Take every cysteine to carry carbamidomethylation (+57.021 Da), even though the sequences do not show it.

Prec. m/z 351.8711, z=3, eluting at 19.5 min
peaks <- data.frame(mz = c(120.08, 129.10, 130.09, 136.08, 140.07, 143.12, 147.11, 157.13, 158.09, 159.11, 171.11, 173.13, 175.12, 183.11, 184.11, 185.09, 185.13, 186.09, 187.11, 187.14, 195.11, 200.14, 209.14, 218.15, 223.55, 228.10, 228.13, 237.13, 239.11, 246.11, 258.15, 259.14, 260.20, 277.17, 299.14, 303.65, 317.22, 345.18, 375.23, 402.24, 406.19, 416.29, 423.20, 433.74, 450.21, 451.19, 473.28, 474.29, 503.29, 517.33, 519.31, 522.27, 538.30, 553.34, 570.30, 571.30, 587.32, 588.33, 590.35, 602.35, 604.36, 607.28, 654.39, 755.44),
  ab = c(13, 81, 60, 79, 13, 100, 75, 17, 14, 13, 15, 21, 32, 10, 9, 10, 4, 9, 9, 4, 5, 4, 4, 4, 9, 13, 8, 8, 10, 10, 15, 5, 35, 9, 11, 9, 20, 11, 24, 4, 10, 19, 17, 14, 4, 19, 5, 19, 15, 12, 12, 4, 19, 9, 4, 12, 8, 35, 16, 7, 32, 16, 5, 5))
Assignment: AVQTTHVGLK (99%)
Modified residues: none
Formula: C46H80N14O14
Monoisotopic mass: 1052.5978 Da
Precursor error: -6.0 ppm
Matched intensity: 41%
Cleavages seen: 8 of 9
From protein: Chromosome transmission fidelity protein 18 homolog (Chtf18, Q8BIW9)
Fragment assignments:
- a2, 143.12
- y1-H2O, 129.10
- y1, 147.11
- y1-NH3, 130.09
- y2, 260.20
- y3, 317.22
- y4, 416.29
- b2, 171.11
- y8-NH3++, 433.74
- y3++, 159.11
- y5++, 277.17
- y5, 553.34
- y6, 654.39
- y7, 755.44

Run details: Species of origin: Mus musculus. The sample: material: male germ cells; fraction: fraction 3. The proteins underwent trypsin digestion. The peptide ions were fragmented by HCD; the mass spectrometer was Q Exactive HF.